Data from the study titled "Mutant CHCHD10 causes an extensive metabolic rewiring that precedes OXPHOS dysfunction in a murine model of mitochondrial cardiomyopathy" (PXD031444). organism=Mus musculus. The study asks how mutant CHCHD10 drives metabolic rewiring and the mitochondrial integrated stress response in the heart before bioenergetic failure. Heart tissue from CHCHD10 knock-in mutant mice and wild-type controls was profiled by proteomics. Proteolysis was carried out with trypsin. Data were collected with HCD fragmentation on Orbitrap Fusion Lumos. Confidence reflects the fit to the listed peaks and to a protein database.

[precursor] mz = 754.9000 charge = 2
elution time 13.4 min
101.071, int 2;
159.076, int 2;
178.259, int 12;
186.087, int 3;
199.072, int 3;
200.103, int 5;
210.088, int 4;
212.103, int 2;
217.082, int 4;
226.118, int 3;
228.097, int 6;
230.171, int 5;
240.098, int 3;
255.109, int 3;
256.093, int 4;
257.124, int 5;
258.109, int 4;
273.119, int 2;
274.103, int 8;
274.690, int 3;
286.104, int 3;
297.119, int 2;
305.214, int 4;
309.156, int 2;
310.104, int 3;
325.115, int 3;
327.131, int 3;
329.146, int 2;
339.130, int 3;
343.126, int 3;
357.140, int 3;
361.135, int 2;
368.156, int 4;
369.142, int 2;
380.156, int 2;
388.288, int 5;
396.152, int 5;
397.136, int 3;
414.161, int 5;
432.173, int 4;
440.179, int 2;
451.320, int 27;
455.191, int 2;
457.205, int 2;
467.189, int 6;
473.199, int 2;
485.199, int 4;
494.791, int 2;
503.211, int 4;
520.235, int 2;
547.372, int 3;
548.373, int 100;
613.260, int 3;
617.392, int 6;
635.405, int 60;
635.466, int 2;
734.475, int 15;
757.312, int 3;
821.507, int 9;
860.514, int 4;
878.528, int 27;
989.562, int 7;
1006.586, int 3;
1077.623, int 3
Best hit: ASSEGAQGSVSPK(tmtpro), near certain, 99%
Modified residues: a TMTpro tag on K13
Molecular formula: C56[13C]7H106N16[15N]2O24
Precursor mass error: +3.4 ppm
Explained intensity: 79%
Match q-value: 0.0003
Source protein: LIM domain-binding protein 3 (Ldb3, Q9JKS4)
Observed mass: 1507.785 Da
What each peak is: Imm-Q = 101.071, b2 = 159.076, QG internal = 186.087, SE-18 internal = 199.072, AQ internal = 200.103, SE internal = 217.082, b3-18 = 228.097, EGA-18 internal = 240.098, QGS-18 internal = 255.109, SEG-18 internal = 256.093, GAQ internal = 257.124, EGA internal = 258.109, QGS internal = 273.119, SEG internal = 274.103, tag ion = 305.214, b4-18 = 357.140, SSEG internal = 361.135, b5-18 = 414.161, b5 = 432.173, y1 = 451.320, b6-18 = 485.199, y7-18^2 = 494.791, b6 = 503.211, y2 = 548.373, b7-18 = 613.260, y3-18 = 617.392, y3 = 635.405, y4 = 734.475, b9-18 = 757.312, y5 = 821.507, y6-18 = 860.514, y6 = 878.528, y7-17 = 989.562, y7 = 1006.586, y8 = 1077.623